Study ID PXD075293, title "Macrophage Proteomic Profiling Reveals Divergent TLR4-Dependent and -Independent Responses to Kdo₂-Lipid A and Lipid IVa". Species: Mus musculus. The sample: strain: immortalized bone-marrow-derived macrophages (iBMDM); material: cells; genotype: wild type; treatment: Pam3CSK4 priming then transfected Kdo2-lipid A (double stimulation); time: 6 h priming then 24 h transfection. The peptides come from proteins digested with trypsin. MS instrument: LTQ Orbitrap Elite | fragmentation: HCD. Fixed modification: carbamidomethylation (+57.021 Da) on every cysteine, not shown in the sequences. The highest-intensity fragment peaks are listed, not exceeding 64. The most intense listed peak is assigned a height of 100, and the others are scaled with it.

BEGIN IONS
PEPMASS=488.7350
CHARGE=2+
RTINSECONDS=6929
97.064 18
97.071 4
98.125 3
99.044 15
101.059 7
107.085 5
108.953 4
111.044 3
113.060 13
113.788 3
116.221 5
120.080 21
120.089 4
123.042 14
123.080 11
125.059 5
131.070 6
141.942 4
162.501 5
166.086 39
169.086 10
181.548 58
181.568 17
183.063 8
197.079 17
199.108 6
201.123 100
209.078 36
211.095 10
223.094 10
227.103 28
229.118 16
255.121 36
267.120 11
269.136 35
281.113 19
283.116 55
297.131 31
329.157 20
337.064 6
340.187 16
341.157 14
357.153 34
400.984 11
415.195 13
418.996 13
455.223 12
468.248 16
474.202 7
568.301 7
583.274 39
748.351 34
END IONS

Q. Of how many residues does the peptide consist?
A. A total of 8 residues.

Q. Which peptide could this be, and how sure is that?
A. DIPELQDF
Confidence: very strong, 98%

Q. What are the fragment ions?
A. 201.123: a2; 583.274: internal PELQD; 166.086: y1; 748.351: y6; 120.080: imm. F; 281.113: y2; 340.187: internal IPE; 229.118: b2; 468.248: internal PELQ; 568.301: b5

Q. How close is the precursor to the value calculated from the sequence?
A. We calculate m/z 488.7347, so the error is +0.5 ppm.